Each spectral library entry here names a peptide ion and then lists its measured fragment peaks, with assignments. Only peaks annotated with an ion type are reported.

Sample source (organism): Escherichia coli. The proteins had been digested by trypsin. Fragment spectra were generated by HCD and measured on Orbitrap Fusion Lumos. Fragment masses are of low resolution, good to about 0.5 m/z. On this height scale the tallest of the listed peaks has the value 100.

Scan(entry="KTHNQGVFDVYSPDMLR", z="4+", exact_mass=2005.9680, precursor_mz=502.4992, mass_to_charge=[120.16, 136.10, 175.13, 213.16, 288.20, 316.22, 359.94, 383.39, 419.28, 420.27, 514.39, 534.29, 535.28, 563.95, 631.35, 632.32, 718.39, 719.35, 765.43, 881.45, 1027.55, 1028.59], intensity=[70, 100, 19, 18, 10, 40, 10, 29, 34, 10, 70, 31, 11, 17, 59, 23, 26, 12, 10, 7, 19, 11], ion=["F immonium", "Y immonium", "y1", "b2-NH3", "y2", "y5^2+", "y6^2+", "b7^2+", "y3", "y3 13C", "b9^2+", "y4", "y4 13C", "b10^2+", "y5", "y5 13C", "y6", "y6 13C", "b7", "y7", "b9", "b9 13C"])
ID confidence: firm